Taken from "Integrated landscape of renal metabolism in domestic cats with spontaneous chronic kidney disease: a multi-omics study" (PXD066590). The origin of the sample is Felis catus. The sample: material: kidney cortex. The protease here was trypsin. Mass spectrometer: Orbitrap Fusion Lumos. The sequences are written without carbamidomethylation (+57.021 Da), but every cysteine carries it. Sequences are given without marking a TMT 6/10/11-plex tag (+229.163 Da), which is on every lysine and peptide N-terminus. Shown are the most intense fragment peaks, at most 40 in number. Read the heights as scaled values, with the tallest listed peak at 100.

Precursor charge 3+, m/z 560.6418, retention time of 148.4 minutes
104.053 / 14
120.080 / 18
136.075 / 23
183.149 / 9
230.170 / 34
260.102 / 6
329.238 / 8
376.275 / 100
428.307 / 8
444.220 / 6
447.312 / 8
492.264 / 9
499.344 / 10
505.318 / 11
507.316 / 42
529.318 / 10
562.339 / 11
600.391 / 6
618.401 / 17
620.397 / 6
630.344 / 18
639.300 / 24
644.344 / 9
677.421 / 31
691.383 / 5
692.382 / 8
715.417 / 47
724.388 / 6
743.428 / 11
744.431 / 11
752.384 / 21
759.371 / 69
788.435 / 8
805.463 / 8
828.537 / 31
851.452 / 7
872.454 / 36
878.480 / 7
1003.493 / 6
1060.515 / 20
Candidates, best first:
* GIEDDLMGLMK 99%
PTMs: only the fixed ones | Chemical formula: C67[13C]8H128N14[15N]2O22S2 | Theoretical neutral mass: 1678.9040 Da | Matched intensity: 51% | Bonds covered: 8 of 10 | From protein: Serine/threonine-protein phosphatase CPPED1 (CPPED1, A0ABI7WIN5) | Position in protein: 301-311 | Observed mass: 1678.904 Da
Fragment ions:
| m/z | ion |
|---|---|
| 376.275 | y1 |
| 507.316 | y2 |
| 620.397 | y3 |
| 677.421 | y4 |
| 529.318 | b3 |
| 644.344 | b4 |
| 759.371 | b5 |
| 872.454 | b6 |
| 1003.493 | b7 |
| 1060.515 | b8 |
| 104.053 | immonium M |
| 230.170 | intact tag |